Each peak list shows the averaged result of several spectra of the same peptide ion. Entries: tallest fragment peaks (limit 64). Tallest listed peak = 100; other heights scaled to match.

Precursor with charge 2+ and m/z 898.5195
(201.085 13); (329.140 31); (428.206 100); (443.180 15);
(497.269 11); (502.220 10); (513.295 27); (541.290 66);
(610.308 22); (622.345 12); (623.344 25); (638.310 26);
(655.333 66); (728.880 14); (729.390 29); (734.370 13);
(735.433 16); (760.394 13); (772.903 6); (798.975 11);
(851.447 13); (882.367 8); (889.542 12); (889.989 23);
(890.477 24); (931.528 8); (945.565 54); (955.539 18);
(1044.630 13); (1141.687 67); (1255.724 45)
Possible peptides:
  AEQVLNPVPLIGFLTGK (confidence 99%)
Modifications: none
Elemental formula: C84H138N20O23
Share of listed intensity explained: 75%
Residues the ladder does not order: A1-E2, P9-L10, G12-K17
Explained peaks:
(201.085 13) "b2"; (329.140 31) "b3"; (428.206 100) "b4"; (443.180 15) "?";
(497.269 11) "?"; (502.220 10) "?"; (513.295 27) "a5"; (541.290 66) "b5";
(610.308 22) "?"; (622.345 12) "y6"; (623.344 25) "?"; (638.310 26) "b6-NH3";
(655.333 66) "b6"; (728.880 14) "?"; (729.390 29) "?"; (734.370 13) "b7-H2O";
(735.433 16) "y7"; (760.394 13) "?"; (772.903 6) "?"; (798.975 11) "?";
(851.447 13) "b8"; (882.367 8) "?"; (889.542 12) "?"; (889.989 23) "precursor-NH3++";
(890.477 24) "precursor-NH3++ isotope"; (931.528 8) "?"; (945.565 54) "y9"; (955.539 18) "?";
(1044.630 13) "y10"; (1141.687 67) "y11"; (1255.724 45) "y12"

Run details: The sample was obtained from Zea mays. Fragmentation: CID.